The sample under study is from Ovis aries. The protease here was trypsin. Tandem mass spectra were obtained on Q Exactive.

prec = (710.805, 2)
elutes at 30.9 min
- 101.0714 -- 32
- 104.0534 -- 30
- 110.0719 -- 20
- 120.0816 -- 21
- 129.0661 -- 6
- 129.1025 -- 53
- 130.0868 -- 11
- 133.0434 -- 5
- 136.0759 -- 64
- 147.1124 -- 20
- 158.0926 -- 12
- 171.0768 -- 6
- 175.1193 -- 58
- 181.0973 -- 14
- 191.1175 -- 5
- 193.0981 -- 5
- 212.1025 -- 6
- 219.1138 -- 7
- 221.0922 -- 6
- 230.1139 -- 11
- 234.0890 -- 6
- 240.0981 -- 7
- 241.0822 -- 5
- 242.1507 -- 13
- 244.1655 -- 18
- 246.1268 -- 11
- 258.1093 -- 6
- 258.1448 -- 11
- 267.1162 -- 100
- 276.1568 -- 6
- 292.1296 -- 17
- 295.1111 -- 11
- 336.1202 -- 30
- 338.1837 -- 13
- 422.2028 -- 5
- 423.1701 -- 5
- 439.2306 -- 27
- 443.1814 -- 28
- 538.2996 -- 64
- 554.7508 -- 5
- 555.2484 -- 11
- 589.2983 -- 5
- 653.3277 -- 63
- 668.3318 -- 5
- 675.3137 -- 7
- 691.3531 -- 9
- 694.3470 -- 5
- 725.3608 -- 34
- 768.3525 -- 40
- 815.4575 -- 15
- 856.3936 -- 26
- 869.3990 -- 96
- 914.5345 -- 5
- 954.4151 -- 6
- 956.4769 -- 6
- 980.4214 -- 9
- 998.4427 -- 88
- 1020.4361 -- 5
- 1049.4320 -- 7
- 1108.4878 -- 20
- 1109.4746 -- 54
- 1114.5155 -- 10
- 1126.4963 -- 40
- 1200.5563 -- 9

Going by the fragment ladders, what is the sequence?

The 2+ precursor ion, m/z 710.805, has neutral mass 1419.595 Da.

y fragments, read from the C-terminus, starting with one water and one proton (19.018):
y1 175.1193: +156.1015 = R
y2 338.1837: +163.0644 = Y
y3 439.2306: +101.0469 = T
y4 538.2996: +99.0690 = V
y5 653.3277: +115.0281 = D
y6 768.3525: +115.0248 = D
y7 869.3990: +101.0465 = T
y8 998.4427: +129.0437 = E
y9 1126.4963: +128.0536 = Q
From the final y ion to the whole peptide (MH+): 294.11 = maybe F + M(+15.99), or M + Y; order not shown

b series | from N-terminus | start H+ (1.007):
b2 295.1111: +294.1038 = maybe F + M(+15.99), or M + Y; order not shown
b3 423.1701: +128.0590 = Q

The steps fix <294.1038>QETDDVTYR, where a mass stands for residues that they leave open.

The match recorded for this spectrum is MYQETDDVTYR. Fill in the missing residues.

294.1038 Da is MY, whose residues add up to 294.104.
Calculated mass 1419.598 Da; observed 1419.595 Da.

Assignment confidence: 0.99
Peak identities: 101.0714 is Imm-Q | 104.0534 is Imm-M | 136.0759 is Imm-Y | 158.0926 is y1-NH3 | 175.1193 is y1 | 230.1139 is QE-CO internal | 240.0981 is QE-H2O internal | 258.1093 is QE internal | 267.1162 is a2 | 292.1296 is YQ internal | 295.1111 is b2 | 338.1837 is y2 | 422.2028 is y3-NH3 | 423.1701 is b3 | 439.2306 is y3 | 538.2996 is y4 | 554.7508 is y9-H2O^2 | 653.3277 is y5 | 768.3525 is y6 | 869.3990 is y7 | 998.4427 is y8 | 1108.4878 is y9-H2O | 1109.4746 is y9-NH3 | 1126.4963 is y9